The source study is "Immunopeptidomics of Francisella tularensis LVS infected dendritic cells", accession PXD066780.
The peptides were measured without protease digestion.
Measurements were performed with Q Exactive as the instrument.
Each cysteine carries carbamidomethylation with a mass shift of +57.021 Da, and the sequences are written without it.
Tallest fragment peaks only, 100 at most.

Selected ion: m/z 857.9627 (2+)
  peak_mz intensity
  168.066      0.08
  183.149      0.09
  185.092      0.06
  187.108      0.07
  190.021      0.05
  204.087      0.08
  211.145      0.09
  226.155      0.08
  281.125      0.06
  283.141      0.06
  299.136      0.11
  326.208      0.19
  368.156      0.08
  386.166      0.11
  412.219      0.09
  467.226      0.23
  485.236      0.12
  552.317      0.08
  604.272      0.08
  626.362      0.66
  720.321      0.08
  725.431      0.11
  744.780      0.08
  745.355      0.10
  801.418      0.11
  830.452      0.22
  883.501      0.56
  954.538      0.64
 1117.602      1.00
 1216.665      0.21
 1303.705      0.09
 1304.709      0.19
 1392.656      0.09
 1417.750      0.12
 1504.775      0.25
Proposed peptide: LPSNSVYAGTVPSRVPA, probability 0.99
Elemental formula: C76H123N21O24; Theoretical neutral mass: 1713.9050 Da; Precursor mass error: +3.4 ppm; From protein: Mitochondrial antiviral-signaling protein (Mavs, Q8VCF0); Position in protein: 326-342; Species: Mus musculus
Peak labels:
187.108  y2 +PA
626.362  y6
725.431  y7 +V
883.501  y9 +GT
954.538  y10 +A
1117.602  y11 +Y
1216.665  y12 +V
1303.705  y13 +S
1417.750  y14 +N
1504.775  y15 +S
801.418  y16++ +P
211.145  b2 +LP
412.219  b4 +SN
183.149  a2
185.092  int(PS)
281.125  int(PSN-H2O)
299.136  int(PSN)
386.166  int(PSNS)
485.236  int(PSNSV)